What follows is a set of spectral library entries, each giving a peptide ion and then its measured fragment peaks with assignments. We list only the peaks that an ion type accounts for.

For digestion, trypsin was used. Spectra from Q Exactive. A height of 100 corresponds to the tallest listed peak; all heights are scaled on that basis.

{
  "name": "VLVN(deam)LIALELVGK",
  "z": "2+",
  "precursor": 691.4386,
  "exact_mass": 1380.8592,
  "mass": [185.165, 204.134, 213.159, 229.118, 303.202, 328.186, 342.202, 413.237, 416.285, 427.255, 441.270, 540.337, 545.329, 658.410, 729.449, 842.533, 955.609, 1070.644, 1169.708],
  "rel": [100, 19, 78, 3, 7, 37, 3, 3, 9, 31, 14, 9, 9, 16, 46, 29, 6, 32, 31],
  "label": ["a2", "y2", "b2", "int(N(deam)L)", "y3", "int(LVN(deam))", "int(N(deam)LI)", "int(N(deam)LIA)", "y4", "b4", "int(LVN(deam)L)", "b5", "y5", "y6", "y7", "y8", "y9", "y10", "y11"]
}
Assignment confidence: secure

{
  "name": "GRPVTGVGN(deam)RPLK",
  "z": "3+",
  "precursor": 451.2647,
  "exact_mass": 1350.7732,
  "mass": [130.086, 147.113, 197.103, 329.156, 382.256, 410.250, 511.296, 513.351, 540.323, 568.319, 628.378, 667.393, 685.399, 841.489],
  "rel": [6, 18, 4, 15, 4, 20, 2, 8, 4, 100, 2, 4, 95, 10],
  "label": ["y1-NH3", "y1", "b2-NH3", "int(GN(deam)R)", "a4", "b4", "b5", "y4", "a6", "b6", "y5", "b7", "y6", "y8"]
}
Assignment confidence: secure

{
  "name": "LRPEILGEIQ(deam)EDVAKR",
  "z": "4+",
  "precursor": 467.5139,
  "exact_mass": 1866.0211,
  "mass": [159.077, 175.119, 187.071, 253.166, 270.192, 374.253, 423.718, 473.323, 480.262, 496.288, 573.295, 581.378, 609.373, 717.390, 846.432, 959.516],
  "rel": [10, 41, 21, 9, 4, 14, 4, 9, 14, 100, 26, 21, 94, 44, 56, 14],
  "label": ["int(GE-CO)", "y1", "int(GE)", "b2-NH3", "b2", "y3", "y7 2+", "y4", "y8 2+", "b4", "y10 2+", "a5", "b5", "y6", "y7", "y8"]
}
Assignment confidence: secure

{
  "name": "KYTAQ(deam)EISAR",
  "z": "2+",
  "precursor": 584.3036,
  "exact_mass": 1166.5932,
  "mass": [136.076, 158.092, 175.119, 292.165, 575.308, 704.355, 775.392, 876.440, 1039.503],
  "rel": [15, 2, 31, 4, 6, 12, 36, 100, 52],
  "label": ["Y immonium", "y1-NH3", "y1", "b2", "y5", "y6", "y7", "y8", "y9"]
}
Assignment confidence: secure